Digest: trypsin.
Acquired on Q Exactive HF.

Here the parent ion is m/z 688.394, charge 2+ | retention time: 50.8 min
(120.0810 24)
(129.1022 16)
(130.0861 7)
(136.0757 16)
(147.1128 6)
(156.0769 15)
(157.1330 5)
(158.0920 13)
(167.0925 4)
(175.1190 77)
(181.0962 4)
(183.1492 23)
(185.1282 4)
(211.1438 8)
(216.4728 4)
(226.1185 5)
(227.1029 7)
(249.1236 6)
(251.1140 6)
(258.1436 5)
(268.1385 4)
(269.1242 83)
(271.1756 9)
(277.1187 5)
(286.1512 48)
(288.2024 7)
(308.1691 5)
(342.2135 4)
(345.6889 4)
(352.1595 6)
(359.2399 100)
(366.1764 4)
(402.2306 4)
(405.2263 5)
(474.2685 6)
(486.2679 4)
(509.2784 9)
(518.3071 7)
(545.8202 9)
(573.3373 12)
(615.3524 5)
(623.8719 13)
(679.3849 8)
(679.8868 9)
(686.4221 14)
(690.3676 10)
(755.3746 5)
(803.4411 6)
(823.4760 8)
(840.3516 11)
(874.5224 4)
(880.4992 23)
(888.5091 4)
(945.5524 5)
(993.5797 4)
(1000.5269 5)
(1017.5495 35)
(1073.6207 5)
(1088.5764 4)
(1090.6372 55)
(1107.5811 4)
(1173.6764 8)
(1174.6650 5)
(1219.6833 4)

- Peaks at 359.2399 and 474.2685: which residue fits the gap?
  The separation is 115.0286, consistent with aspartate (D) at residue mass 115.0269.

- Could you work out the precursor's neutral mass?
  Subtract 1.00728 from the m/z and multiply the result by 2: 1374.773 Da.

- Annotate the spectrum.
  175.1190 -> y1, 288.2024 -> y2, 359.2399 -> y3, 474.2685 -> y4, 573.3373 -> y5, 686.4221 -> y6, 823.4760 -> y7, 880.4992 -> y8, 993.5797 -> y9, 1090.6372 -> y10, 545.8202 -> y10²⁺, 623.8719 -> y11²⁺, 286.1512 -> b2, 690.3676 -> b6, 345.6889 -> b6²⁺, 803.4411 -> b7, 402.2306 -> b7²⁺, 1017.5495 -> b9, 509.2784 -> b9²⁺, 1088.5764 -> b10, 158.0920 -> y1-NH3, 271.1756 -> y2-NH3, 342.2135 -> y3-NH3, 1073.6207 -> y10-NH3, 615.3524 -> y11-NH3²⁺, 268.1385 -> b2-H2O, 269.1242 -> b2-NH3, 366.1764 -> b3-NH3, 1000.5269 -> b9-NH3, 679.3849 -> parent-H2O²⁺, 679.8868 -> parent-NH3²⁺, 157.1330 -> AL-CO internal, 183.1492 -> PI-CO internal, 185.1282 -> AL internal, 211.1438 -> PI internal, 308.1691 -> IGH internal, 405.2263 -> PIGH internal, 518.3071 -> PIGHL internal

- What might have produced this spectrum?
  ERPIGHLVDALR
Probability correct: 99%

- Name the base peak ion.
  m/z 359.2399 corresponds to y3, i.e. the last 3 residues (ALR), charge 1+.